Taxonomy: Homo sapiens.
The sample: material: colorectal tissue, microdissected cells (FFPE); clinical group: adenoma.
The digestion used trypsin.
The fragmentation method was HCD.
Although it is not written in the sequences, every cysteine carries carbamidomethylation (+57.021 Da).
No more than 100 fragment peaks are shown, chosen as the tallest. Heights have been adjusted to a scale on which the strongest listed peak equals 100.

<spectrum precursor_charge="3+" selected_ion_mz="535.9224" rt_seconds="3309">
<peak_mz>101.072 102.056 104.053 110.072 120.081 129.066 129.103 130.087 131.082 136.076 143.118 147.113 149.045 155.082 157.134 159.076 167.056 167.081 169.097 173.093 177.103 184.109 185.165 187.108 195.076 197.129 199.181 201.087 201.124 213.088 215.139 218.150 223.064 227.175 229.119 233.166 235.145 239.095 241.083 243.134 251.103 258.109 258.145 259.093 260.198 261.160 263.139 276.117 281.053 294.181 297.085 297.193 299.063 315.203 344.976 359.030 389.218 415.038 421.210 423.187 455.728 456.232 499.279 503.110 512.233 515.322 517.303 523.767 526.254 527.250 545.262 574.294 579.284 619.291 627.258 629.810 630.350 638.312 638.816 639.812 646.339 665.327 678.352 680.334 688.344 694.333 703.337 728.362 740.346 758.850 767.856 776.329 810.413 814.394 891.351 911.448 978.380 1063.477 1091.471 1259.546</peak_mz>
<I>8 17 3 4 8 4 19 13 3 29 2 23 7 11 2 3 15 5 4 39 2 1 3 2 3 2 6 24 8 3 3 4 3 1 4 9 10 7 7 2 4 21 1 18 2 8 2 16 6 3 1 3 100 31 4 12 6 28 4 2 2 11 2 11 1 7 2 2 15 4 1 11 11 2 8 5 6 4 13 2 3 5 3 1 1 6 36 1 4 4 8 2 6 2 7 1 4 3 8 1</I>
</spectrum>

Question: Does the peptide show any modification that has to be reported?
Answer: Yes, the peptide has deamidation on N9.

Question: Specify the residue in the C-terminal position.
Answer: K, lysine.

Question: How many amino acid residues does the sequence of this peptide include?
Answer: The peptide is 14 residues long.

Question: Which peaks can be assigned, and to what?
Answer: imm(E) = 102.056 | imm(M) = 104.053 | y1-H2O = 129.103 | y1-NH3 = 130.087 | y1 = 147.113 | a2 = 173.093 | b2 = 201.087 | y2-NH3 = 201.124 | y2 = 218.150 | y3-H2O = 297.193 | y3 = 315.203 | y5 = 515.322 | y9++ = 523.767 | y10++ = 574.294 | y11-H2O++ = 629.810 | y6 = 630.350 | y11++ = 638.816 | y12-H2O++ = 694.333 | y12++ = 703.337 | y13-H2O++ = 758.850 | y13++ = 767.856

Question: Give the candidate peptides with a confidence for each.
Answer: AEEETRMEN[+0.9840]SLPAK (prob. 99%)